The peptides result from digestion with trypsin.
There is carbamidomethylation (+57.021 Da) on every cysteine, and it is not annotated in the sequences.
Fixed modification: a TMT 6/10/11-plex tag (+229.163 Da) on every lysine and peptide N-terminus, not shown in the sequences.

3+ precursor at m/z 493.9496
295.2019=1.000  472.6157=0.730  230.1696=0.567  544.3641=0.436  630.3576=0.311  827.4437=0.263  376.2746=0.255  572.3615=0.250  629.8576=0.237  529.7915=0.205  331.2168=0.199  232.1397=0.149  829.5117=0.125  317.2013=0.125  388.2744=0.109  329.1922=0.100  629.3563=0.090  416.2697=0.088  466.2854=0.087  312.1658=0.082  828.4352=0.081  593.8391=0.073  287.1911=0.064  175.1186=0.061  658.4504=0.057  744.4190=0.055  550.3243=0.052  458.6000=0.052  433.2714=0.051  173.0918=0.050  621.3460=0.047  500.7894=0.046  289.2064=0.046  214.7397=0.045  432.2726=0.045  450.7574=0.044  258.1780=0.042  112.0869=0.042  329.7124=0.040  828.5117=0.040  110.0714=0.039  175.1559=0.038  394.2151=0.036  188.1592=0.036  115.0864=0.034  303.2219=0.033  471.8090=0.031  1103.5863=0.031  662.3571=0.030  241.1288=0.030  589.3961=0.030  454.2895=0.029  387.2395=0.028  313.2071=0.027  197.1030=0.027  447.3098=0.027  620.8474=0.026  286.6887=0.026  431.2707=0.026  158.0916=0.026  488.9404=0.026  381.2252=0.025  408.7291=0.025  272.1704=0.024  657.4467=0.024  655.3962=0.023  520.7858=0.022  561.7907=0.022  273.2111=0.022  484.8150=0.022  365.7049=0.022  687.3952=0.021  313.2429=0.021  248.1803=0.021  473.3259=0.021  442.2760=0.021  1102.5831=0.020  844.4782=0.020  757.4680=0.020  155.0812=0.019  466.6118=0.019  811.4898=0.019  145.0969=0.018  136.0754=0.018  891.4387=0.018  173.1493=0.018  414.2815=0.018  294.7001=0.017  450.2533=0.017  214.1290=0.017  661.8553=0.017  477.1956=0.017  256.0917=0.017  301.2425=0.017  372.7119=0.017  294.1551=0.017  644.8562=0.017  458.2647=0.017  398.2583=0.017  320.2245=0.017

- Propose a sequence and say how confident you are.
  {"SVGVM[+15.9949]GDGRK": "confident"}

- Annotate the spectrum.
  112.0869 (immonium R-NH3); 230.1696 (whole tag); 258.1780 (y2-NH3^2+); 286.6887 (y3-NH3^2+); 289.2064 (a1); 295.2019 (y3^2+); 317.2013 (b1); 372.7119 (y5-NH3^2+); 376.2746 (y1); 381.2252 (y5^2+); 388.2744 (a2); 398.2583 (b2-H2O); 416.2697 (b2); 472.6157 (prec-CH4SO^3+); 544.3641 (a4); 572.3615 (b4); 589.3961 (y3); 655.3962 (b5-CH4SO); 687.3952 (y4-NH3); 744.4190 (y5-NH3); 827.4437 (b7-CH4SO); 844.4782 (y6-CH4SO); 891.4387 (b7)